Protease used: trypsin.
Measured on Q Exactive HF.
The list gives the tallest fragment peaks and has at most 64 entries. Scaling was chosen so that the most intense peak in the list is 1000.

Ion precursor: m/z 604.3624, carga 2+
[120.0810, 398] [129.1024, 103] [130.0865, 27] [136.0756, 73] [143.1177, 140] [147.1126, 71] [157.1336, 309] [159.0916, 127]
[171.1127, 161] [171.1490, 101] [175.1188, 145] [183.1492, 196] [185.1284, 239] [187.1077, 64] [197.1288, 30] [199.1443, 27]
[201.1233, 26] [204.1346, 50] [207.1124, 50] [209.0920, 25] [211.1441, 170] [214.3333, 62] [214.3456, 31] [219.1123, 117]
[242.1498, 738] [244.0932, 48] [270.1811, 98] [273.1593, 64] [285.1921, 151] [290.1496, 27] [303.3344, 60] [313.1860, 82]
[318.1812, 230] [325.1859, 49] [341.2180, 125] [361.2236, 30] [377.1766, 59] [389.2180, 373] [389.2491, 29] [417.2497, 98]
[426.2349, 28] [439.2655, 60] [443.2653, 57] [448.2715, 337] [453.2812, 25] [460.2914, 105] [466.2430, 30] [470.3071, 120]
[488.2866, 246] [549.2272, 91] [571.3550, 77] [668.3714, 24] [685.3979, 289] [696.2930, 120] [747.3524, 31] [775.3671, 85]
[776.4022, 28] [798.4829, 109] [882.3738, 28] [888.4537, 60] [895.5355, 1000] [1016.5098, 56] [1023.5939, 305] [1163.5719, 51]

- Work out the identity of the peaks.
  895.5355 (y8) | 242.1498 (b3) | 448.2715 (y8(2+)) | 157.1336 (a2) | 1023.5939 (y10) | 685.3979 (y6) | 185.1284 (b2) | 183.1492 (internal-PL-28) | 211.1441 (internal-PL) | 171.1127 (internal-LG) | 285.1921 (a4) | 175.1188 (y1) | 143.1177 (internal-LG-28) | 470.3071 (y4) | 798.4829 (y7) | 171.1490 (internal-VV-28) | 313.1860 (b4) | 571.3550 (y5) | 439.2655 (y8-18(2+)) | 325.1859 (internal-PLN) | 197.1288 (internal-PV) | 426.2349 (internal-PLNT) | 199.1443 (internal-VV) | 453.2812 (y4-17) | 668.3714 (y6-17)

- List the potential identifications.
  ALGAPLNTPVVR
Confidence: secure

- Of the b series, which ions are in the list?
  b2, b3 and b4.